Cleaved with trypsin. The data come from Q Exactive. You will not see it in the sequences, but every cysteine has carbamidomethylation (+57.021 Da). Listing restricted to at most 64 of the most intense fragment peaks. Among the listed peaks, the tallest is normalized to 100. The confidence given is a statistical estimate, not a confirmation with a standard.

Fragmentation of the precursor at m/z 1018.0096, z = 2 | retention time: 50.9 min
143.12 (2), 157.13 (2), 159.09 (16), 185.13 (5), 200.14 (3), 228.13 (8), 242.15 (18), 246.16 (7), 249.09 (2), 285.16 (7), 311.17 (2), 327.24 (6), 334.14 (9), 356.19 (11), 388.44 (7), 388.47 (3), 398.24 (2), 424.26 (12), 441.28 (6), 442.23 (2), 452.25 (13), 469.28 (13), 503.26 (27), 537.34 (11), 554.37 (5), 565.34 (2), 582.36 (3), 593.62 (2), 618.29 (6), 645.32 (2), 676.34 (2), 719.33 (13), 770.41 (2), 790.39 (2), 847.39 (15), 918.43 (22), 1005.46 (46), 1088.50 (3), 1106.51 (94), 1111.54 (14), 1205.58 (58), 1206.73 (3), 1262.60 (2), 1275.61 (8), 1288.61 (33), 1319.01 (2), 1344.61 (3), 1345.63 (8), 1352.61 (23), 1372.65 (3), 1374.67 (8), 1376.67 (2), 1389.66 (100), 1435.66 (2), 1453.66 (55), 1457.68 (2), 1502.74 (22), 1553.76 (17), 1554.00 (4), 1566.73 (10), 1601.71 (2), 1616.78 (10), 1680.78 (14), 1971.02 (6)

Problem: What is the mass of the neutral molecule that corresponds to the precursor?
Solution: Computed: 2034.005 Da. Method: (m/z − 1.00728) × 2.

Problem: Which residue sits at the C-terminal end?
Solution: Arginine, written R.

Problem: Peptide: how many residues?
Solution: Peptide length = 19 residues.

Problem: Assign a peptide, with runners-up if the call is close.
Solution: {"IAGLNITM[Oxidation]VTSAQTDQEAR": "99%"}

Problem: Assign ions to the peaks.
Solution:
246.16,y2+
503.26,y4+
618.29,y5+
719.33,y6+
847.39,y7+
918.43,y8+
1005.46,y9+
1106.51,y10+
1205.58,y11+
1352.61,y12+
1453.66,y13+
1566.73,y14+
1680.78,y15+
185.13,b2+
242.15,b3+
469.28,b5+
582.36,b6+
1088.50,y10-H2O+
1288.61,y12-CH4SO+
1389.66,y13-CH4SO+
1435.66,y13-H2O+
1502.74,y14-CH4SO+
1616.78,y15-CH4SO+
452.25,b5-NH3+
565.34,b6-NH3+
157.13,a2+
441.28,a5+
554.37,a6+
200.14,internal-LN-CO
228.13,internal-LN
249.09,internal-TM[Oxidation]
285.16,internal-GLN
356.19,internal-AGLN
398.24,internal-GLNI

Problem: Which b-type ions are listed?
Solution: b2, b3, b5 and b6.

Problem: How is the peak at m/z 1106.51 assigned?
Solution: m/z 1106.51, ion y10+, the last 10 residues (TSAQTDQEAR), charge 1+.

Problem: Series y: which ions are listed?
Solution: y2, y4, y5, y6, y7, y8, y9, y10, y11, y12, y13, y14 and y15.